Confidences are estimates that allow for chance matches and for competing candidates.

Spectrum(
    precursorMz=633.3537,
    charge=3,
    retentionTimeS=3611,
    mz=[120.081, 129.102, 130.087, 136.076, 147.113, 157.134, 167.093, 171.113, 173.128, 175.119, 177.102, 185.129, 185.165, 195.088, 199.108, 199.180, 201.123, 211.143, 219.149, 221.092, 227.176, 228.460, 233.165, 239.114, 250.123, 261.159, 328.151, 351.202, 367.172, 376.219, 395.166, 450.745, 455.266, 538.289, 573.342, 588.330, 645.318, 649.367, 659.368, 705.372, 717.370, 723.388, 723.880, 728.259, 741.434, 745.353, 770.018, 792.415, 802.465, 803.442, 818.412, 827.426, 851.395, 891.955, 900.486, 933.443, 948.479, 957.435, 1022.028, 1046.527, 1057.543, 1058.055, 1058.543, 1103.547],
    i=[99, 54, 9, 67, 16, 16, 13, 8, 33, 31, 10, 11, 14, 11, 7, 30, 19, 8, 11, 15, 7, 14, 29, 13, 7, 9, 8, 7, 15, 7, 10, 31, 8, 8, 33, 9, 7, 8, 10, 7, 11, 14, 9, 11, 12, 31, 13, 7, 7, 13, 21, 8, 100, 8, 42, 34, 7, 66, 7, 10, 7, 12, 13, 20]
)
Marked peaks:
147.11	y1 +K
250.12	y2 +C
573.34	y5 +PLL
803.44	y7 +TE
900.49	y8 +P
450.75	y8²⁺
1058.54	y10 +SA
261.16	b2 +FI
741.43	b7
129.10	y1-H2O
130.09	y1-NH3
455.27	b9-H2O²⁺
233.17	a2
328.15	int. PTE
351.20	int. PPGV
538.29	int. PTEPL
120.08	F immonium
Sequence: FIKTPPGVSAPTEPLLCK
P(correct): 90%
Calculated monoisotopic mass: 1897.0383 Da; Mass error: +0.5 ppm; Intensity explained: 33%; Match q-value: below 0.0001; Species: Homo sapiens; Precursor neutral mass: 1897.039 Da; Order taken from the database: F1-I2, K3-G7, S9-A10, T12-E13, P14-L16

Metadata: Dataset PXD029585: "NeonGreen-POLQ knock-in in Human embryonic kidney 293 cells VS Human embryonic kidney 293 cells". The sample was taken from Homo sapiens. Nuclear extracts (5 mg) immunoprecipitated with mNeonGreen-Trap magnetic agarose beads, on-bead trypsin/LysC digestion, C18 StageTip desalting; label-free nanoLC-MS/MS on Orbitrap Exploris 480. The digesting enzyme was trypsin. Precursors were fragmented using HCD; instrument: Orbitrap Exploris 480.